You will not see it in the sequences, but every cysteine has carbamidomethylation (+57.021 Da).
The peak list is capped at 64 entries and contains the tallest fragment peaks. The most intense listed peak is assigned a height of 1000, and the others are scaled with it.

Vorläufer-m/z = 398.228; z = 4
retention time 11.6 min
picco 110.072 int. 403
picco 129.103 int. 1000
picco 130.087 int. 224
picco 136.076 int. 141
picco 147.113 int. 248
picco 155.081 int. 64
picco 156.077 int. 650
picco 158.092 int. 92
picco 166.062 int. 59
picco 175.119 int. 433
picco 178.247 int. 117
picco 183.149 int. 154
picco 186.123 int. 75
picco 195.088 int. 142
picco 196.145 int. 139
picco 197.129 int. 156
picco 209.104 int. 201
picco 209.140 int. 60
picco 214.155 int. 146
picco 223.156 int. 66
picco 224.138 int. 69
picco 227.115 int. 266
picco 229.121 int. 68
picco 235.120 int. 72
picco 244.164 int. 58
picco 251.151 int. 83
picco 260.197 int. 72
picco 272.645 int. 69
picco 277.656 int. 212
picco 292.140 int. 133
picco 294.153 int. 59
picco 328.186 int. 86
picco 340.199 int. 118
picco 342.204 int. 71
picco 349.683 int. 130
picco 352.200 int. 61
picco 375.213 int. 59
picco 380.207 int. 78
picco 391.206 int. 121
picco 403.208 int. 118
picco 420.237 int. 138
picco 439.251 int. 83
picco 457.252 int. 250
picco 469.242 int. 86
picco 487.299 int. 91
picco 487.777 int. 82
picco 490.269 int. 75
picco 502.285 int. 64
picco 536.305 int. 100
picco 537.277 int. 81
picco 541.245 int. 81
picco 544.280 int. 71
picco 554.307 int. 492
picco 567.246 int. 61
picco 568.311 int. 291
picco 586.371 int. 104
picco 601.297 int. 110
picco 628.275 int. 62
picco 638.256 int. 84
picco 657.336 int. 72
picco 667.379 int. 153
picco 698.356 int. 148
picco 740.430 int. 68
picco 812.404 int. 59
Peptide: KPGHVPPHELTHIK - confident
PTMs: none; Cleavages seen: 8 of 13; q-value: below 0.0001; Observed mass: 1588.883 Da
Assigned peaks: 147.113 -> y1; 260.197 -> y2; 740.430 -> y6; 439.251 -> y7²⁺; 487.777 -> y8²⁺; 536.305 -> y9²⁺; 420.237 -> b4; 490.269 -> b9²⁺; 129.103 -> y1-H2O; 130.087 -> y1-NH3; 403.208 -> b4-NH3; 502.285 -> b5-NH3; 251.151 -> b5-H2O²⁺; 657.336 -> b12-NH3²⁺; 110.072 -> immonium H

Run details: The sample under study is from Moorella thermoacetica ATCC 39073. Experimental condition: strain: ATCC 39073. enzyme=trypsin. Spectra from Orbitrap Fusion Lumos, fragmentation method HCD.